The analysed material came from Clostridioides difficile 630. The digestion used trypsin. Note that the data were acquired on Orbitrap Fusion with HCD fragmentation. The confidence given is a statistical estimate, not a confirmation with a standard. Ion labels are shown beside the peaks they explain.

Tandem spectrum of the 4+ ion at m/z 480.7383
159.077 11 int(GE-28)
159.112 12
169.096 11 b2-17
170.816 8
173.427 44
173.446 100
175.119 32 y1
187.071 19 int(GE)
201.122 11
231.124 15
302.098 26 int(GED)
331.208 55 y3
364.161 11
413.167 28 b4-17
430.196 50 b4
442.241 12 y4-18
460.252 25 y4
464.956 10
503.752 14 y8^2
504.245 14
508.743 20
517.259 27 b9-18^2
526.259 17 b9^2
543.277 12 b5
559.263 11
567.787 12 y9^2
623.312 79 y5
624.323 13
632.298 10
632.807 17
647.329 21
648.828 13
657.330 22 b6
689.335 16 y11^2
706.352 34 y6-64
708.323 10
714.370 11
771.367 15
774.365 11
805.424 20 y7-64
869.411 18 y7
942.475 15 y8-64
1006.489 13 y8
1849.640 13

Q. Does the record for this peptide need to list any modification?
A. Yes: oxidation on M11.

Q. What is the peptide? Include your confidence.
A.
- KGEDINEKHVM(ox)YEGVR	99%

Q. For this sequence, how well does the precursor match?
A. The calculated value is m/z 480.7375, and the resulting error is +1.8 ppm.